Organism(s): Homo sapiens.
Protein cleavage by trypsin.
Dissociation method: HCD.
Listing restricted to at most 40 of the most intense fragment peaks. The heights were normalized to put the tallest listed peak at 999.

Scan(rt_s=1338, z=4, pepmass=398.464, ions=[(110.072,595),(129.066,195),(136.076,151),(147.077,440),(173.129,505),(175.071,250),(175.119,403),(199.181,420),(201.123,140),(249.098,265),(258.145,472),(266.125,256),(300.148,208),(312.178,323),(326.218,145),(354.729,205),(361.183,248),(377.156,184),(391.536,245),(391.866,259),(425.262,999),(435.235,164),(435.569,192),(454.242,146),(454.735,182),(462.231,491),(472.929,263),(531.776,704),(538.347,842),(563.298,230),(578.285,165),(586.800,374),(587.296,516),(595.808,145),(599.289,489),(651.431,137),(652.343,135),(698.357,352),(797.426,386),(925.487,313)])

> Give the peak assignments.
175.119 y1, 361.183 y3, 462.231 y4, 599.289 y5, 300.148 y5++, 698.357 y6, 797.426 y7, 925.487 y8, 531.776 y9++, 595.808 y10++, 652.343 y11++, 435.235 y11+++, 472.929 y12+++, 175.071 b2, 454.242 y8-H2O++, 454.735 y8-NH3++, 586.800 y10-H2O++, 587.296 y10-NH3++, 147.077 a2, 173.129 internal SL-CO, 201.123 internal SL, 266.125 internal QH, 110.072 immonium H, 435.569 y11+++ isotope

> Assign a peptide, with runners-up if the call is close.
SSLIQHQVVHTGER, 0.99

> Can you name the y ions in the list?
y1, y3, y4, y5, y6, y7, y8, y9, y10, y11 and y12.